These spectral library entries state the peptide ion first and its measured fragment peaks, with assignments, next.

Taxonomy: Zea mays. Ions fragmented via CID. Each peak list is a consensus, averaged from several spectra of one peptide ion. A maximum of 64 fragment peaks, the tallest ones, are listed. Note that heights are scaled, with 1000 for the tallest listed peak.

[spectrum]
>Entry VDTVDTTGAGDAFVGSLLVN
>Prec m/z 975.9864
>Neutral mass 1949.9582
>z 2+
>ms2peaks
[345.209,165] [y3]
[360.151,217]
[371.220,255] [internal GSLL]
[397.202,150] [b4-H2O]
[415.210,123] [b4]
[458.289,136] [y4]
[459.220,146]
[471.290,111]
[530.237,254] [b5]
[569.354,193]
[575.279,153]
[602.341,339] [y6]
[613.272,167] [b6-H2O]
[616.262,106]
[625.769,153]
[631.281,289] [b6]
[640.357,100]
[669.353,146]
[670.348,121]
[675.303,504]
[696.308,135]
[701.408,371] [y7]
[703.815,221]
[704.317,276]
[714.321,332] [b7-H2O]
[729.340,141]
[732.332,351] [b7]
[738.324,459]
[744.313,124]
[747.332,507]
[761.325,110]
[785.867,140]
[787.429,171]
[787.459,140]
[789.353,220] [b8]
[794.865,1000]
[803.873,330]
[824.361,85]
[842.380,294] [b9-H2O]
[848.478,186] [y8]
[851.411,152]
[857.403,151]
[860.405,929]
[909.945,92]
[910.445,167]
[917.402,99] [b10]
[959.510,195]
[988.495,155]
[1032.433,163] [b11]
[1038.477,91]
[1074.525,122] [y11-NH3]
[1087.557,141]
[1091.560,158] [y11]
[1103.472,211] [b12]
[1219.616,86] [y13]
[1220.619,104] [y13 isotope]
[1250.541,235] [b13]
[1349.608,182] [b14]
[1475.648,82] [b16-H2O]
How sure: high, 99%

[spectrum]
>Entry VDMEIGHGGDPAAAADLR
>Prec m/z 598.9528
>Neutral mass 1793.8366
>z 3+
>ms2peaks
[187.102,67] [a2]
[240.128,64] [internal PAA]
[241.060,71]
[249.152,76]
[257.156,71]
[288.199,203] [y2]
[290.140,62]
[296.134,64]
[411.228,79]
[413.175,71]
[431.663,78]
[437.211,85] [internal EIGH]
[466.194,70]
[474.259,232] [y4]
[474.690,80]
[505.219,69]
[531.259,64]
[540.719,133]
[540.725,177]
[545.295,371] [y5]
[546.292,189] [y5 isotope]
[554.731,67] [b11^2]
[571.306,110]
[575.768,151] [y12^2]
[576.277,163] [y12^2 isotope]
[588.769,71]
[589.236,65]
[590.248,320] [b12^2]
[604.793,125]
[616.332,1000] [y6]
[617.318,182]
[623.797,76]
[625.763,137] [b13^2]
[667.272,72]
[683.345,92]
[687.361,100] [y7]
[694.703,75]
[703.359,139]
[705.331,133]
[719.849,89]
[725.345,234] [y15^2]
[732.346,70]
[734.345,84]
[784.425,421] [y8]
[787.422,81]
[790.867,416] [y16^2]
[797.367,154]
[804.413,82]
[805.378,87]
[827.385,62]
[848.377,863] [y17^2]
[894.328,123]
[912.343,157]
[922.540,69]
[966.430,92]
[968.345,64]
[1011.406,224] [b10]
[1012.434,68]
[1013.414,84]
[1013.480,133] [y11]
[1014.490,173]
[1038.436,82]
[1133.520,66] [y12-NH3]
[1207.569,73] [y13]
How sure: high, 99%